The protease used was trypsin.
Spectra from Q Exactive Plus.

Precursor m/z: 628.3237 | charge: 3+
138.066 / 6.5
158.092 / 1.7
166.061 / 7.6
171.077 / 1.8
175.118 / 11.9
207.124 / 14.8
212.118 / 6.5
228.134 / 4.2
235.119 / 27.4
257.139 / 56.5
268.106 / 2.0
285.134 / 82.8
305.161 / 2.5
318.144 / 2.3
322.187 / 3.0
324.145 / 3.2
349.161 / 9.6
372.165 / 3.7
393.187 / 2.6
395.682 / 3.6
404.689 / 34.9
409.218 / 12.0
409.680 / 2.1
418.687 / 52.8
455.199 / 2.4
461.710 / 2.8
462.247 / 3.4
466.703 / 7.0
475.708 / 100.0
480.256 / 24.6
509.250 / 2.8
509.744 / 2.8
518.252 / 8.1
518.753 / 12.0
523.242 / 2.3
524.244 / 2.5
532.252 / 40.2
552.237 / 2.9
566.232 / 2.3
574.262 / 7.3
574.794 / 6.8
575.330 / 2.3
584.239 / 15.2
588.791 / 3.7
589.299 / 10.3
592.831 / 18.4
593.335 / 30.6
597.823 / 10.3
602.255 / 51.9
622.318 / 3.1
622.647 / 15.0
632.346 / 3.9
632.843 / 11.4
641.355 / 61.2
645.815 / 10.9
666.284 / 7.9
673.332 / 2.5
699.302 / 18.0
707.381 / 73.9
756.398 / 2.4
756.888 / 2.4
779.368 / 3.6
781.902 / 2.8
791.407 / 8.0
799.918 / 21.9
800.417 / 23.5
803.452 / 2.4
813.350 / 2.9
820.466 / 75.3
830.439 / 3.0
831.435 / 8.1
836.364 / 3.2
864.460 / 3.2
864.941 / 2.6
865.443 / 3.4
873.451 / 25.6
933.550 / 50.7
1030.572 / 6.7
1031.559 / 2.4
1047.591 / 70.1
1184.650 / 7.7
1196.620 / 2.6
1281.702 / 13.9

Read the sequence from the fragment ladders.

Converting the precursor at m/z 628.3237 (3+) to neutral mass gives 1881.949 Da.

Starting from water plus a proton (19.018), the y series reads from the C-terminus:
y1 175.118: +156.100 = R
y2 322.187: +147.069 = F
y3 409.218: +87.031 = S
y4 480.256: +71.038 = A
y5 593.335: +113.079 = L/I
y6 707.381: +114.046 = N
y7 820.466: +113.085 = L/I
y8 933.550: +113.084 = L/I
y9 1047.591: +114.041 = N
y10 1184.650: +137.059 = H
y11 1281.702: +97.052 = P
Delta (MH+ - last y): 601.25 = residues not identified by this step

b ions, from the N-terminus, starting at a proton (1.007):
b2 285.134: +284.127 = a gap, perhaps F + H
b3 372.165: +87.031 = S
b5 602.255: +230.090 = a gap, perhaps E + T, or M + V
b6 699.302: +97.047 = P
b7 836.364: +137.062 = H

These steps get as far as {284.127}S{230.090}PHNLLNLASFR, leaving the gaps open. Leu and Ile weigh the same, so both are written L.

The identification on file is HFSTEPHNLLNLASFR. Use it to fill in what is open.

284.127 = HF (calculated 284.127)
230.090 = TE (calculated 230.090)
The peptide's calculated mass is 1881.949 Da.

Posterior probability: 99%
Fragment assignments: 158.092: y1-17, 175.118: y1, 207.124: int PH-28, 228.134: int NL, 235.119: int PH, 257.139: a2, 285.134: b2, 305.161: y2-17, 322.187: y2, 349.161: int PHN, 372.165: b3, 409.218: y3, 409.680: b7-18^2, 418.687: b7^2, 455.199: b4-18, 462.247: y4-18, 466.703: b8-18^2, 475.708: b8^2, 480.256: y4, 523.242: b9-18^2, 532.252: b9^2, 574.262: a5, 575.330: y5-18, 584.239: b5-18, 588.791: b10^2, 592.831: y10^2, 593.335: y5, 602.255: b5, 622.318: p-18^3, 622.647: p-17^3, 632.346: y11-18^2, 632.843: y11-17^2, 641.355: y11^2, 645.815: b11^2, 699.302: b6, 707.381: y6, 756.398: y13^2, 791.407: y14-17^2, 799.918: y14^2, 800.417: y14^2 13C, 820.466: y7, 836.364: b7, 864.941: y15-17^2, 865.443: y15-17^2 13C, 873.451: y15^2, 933.550: y8, 1030.572: y9-17, 1047.591: y9, 1184.650: y10, 1281.702: y11